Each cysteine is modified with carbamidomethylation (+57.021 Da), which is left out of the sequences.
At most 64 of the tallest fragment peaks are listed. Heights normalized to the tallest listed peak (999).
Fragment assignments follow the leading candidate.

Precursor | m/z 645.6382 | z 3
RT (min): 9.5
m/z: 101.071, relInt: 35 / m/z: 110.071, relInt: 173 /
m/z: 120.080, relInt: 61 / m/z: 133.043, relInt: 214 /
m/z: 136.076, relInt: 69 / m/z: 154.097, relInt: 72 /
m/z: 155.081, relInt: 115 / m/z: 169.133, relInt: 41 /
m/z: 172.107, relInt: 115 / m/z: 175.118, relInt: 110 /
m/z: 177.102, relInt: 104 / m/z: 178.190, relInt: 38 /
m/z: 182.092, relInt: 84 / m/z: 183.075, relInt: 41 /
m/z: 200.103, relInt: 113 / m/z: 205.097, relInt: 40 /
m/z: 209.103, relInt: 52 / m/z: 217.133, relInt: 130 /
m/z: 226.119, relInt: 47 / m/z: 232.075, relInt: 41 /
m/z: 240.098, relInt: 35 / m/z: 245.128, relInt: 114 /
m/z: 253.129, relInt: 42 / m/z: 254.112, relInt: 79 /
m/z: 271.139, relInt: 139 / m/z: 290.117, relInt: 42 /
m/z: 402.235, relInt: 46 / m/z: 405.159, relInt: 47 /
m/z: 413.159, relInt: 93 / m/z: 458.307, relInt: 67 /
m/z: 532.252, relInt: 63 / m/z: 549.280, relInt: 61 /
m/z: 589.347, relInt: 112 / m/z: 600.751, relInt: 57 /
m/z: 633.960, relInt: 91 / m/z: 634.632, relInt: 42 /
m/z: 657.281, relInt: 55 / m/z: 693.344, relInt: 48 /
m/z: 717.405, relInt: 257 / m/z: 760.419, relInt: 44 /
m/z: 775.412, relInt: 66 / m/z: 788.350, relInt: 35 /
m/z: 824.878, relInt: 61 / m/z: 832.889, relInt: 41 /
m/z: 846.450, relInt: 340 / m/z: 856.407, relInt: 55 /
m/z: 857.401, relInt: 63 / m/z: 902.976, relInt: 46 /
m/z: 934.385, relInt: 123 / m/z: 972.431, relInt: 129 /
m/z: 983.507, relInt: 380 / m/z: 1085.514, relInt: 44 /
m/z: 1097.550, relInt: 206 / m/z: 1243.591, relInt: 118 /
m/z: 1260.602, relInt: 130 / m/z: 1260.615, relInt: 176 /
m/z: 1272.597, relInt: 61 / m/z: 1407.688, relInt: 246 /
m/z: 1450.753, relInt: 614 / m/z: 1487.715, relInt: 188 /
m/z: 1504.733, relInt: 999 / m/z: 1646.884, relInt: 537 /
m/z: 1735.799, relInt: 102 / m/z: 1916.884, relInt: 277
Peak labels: [(175.118, "y1"), (458.307, "y4"), (589.347, "y5"), (717.405, "y6"), (846.450, "y7"), (983.507, "y8"), (1097.550, "y9"), (549.280, "y9²⁺"), (1260.615, "y10"), (1407.688, "y11"), (1504.733, "y12"), (832.889, "y13²⁺"), (1735.799, "y14"), (200.103, "b2"), (271.139, "b3"), (1243.591, "y10-NH3"), (1487.715, "y12-NH3"), (182.092, "b2-H2O"), (183.075, "b2-NH3"), (253.129, "b3-H2O"), (254.112, "b3-NH3"), (413.159, "b4-H2O"), (657.281, "b6-H2O"), (934.385, "b8-H2O"), (600.751, "b10-H2O²⁺"), (101.071, "a1"), (172.107, "a2"), (217.133, "int. PF-CO"), (232.075, "int. AC"), (245.128, "int. PF"), (405.159, "int. CPF"), (110.071, "H immonium"), (120.080, "F immonium"), (133.043, "C(cam) immonium"), (136.076, "Y immonium")]
Candidate sequences:
1) QAACPFYNHEQMGLLR [0.99]
Modified residues: only the fixed ones; Molecular formula: C84H127N25O24S2; Calculated mass: 1933.8927 Da; Mass error: +0.0 ppm; Cleavages seen: 12 of 15; Observed mass: 1933.893 Da; Residues the ladder does not order: Q1-A2, G13-L15

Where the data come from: The peptides result from digestion with trypsin. The instrument used was Orbitrap Fusion Lumos.